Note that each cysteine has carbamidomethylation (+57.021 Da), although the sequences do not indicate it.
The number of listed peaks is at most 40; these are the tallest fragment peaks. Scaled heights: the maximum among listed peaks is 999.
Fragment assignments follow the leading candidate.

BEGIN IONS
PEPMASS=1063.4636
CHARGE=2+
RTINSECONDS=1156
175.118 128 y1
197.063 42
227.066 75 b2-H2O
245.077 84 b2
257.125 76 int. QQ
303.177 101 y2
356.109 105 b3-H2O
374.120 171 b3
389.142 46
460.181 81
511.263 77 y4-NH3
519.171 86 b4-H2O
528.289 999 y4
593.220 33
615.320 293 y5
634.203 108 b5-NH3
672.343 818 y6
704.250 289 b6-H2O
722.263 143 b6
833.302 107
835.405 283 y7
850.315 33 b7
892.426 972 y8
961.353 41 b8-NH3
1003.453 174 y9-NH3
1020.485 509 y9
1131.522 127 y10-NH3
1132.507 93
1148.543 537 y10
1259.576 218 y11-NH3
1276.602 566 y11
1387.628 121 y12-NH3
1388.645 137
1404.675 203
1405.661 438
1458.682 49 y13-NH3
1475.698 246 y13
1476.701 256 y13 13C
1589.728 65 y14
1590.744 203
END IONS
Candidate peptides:
1. EDEYNAQQQQGYGSPQQR [0.99]
Mods: none; Calculated mass: 2124.9097 Da; Error: +1.4 ppm; Explained intensity: 85%; Bonds covered: 15 of 17; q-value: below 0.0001; Measured neutral mass: 2124.913 Da; Residues the ladder does not order: E1-D2, P15-Q16

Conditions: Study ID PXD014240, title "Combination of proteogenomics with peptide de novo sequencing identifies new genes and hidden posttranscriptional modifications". The biological source of the sample is Sordaria macrospora. Recorded for this sample: strain: R19027 (wild type); genotype: wild type; genome: PRJNA391581; material: mycelium; time: 7 days; medium: BMM liquid medium; method: trypsin digestion, pH 8. Proteins were cut into peptides with trypsin.